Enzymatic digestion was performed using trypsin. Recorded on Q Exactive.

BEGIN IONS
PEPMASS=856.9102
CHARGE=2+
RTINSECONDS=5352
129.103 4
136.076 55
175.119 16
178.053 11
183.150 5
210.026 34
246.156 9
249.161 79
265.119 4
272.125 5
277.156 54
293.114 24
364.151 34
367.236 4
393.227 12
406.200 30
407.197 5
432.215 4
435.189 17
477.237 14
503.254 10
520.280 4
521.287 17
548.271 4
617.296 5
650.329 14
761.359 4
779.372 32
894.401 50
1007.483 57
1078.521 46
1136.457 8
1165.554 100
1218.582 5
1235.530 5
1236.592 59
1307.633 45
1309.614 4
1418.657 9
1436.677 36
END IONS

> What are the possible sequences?
#1 IYEAASALDEEQFAR (secure)

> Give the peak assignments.
y1 +R (175.119), y2 +A (246.156), y3 +F (393.227), y4 +Q (521.287), y5 +E (650.329), y6 +E (779.372), y7 +D (894.401), y8 +L (1007.483), y9 +A (1078.521), y10 +S (1165.554), y11 +A (1236.592), y12 +A (1307.633), y13 +E (1436.677), b2 +IY (277.156), b3 +E (406.200), b4 +A (477.237), b5 +A (548.271), y6-H2O (761.359), y11-H2O (1218.582), y13-H2O (1418.657), b6-H2O (617.296), a2 (249.161), a5 (520.280), int. YE-CO (265.119), int. EAA (272.125), int. YE (293.114), int. YEA (364.151), int. YEAA (435.189), imm Y (136.076)

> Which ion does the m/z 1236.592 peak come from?
Assignment for m/z 1236.592: y11, i.e. the last 11 residues (ASALDEEQFAR), charge 1+.

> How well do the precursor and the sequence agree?
From the calculated m/z, 856.9099, an error of +0.3 ppm follows.

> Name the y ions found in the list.
y1, y2, y3, y4, y5, y6, y7, y8, y9, y10, y11, y12 and y13.